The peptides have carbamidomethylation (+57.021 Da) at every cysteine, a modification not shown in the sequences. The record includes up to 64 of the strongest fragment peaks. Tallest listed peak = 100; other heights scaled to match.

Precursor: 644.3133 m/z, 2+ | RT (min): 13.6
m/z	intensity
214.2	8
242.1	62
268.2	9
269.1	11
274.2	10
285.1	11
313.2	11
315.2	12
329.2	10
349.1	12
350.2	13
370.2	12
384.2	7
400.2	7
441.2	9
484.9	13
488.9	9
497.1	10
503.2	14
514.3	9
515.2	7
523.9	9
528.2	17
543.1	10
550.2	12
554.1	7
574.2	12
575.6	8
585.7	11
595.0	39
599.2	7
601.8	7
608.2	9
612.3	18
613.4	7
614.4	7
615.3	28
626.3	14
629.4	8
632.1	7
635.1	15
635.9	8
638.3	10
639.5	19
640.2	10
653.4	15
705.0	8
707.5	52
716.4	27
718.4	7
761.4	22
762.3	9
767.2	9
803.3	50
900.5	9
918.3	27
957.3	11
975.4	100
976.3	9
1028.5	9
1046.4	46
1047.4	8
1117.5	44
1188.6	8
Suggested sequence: VAAAGDSTSSATLH - 99%
Modified residues: none
Molecular formula: C52H86N16O22
Monoisotopic mass: 1286.6103 Da
Precursor mass error: +1.4 ppm
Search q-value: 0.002
Species: Homo sapiens
Neutral mass: 1286.612 Da
Peptide ends: one end was not made by the enzyme
Stretches of unproven order: G5-D6, A11-T12, L13-H14
Peaks accounted for: a3 (214.2); b3 (242.1); y2 (269.1); a4 (285.1); b4 (313.2); y3 or b5 (370.2); y4 (441.2); y11(2+) (523.9); y5 (528.2); y13(2+) (595.0); y6 (615.3); y7 (716.4); y8 (803.3); y9 or b11 (918.3); y10 (975.4); y10 isotope (976.3); y11 (1046.4); y11 isotope (1047.4); y12 (1117.5); y13 (1188.6)

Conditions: The sample originates from Homo sapiens. The enzyme used for digestion was trypsin. The spectra come from Orbitrap Fusion Lumos, and fragmentation was by HCD. The fragment scans are low resolution (about ±0.5 m/z).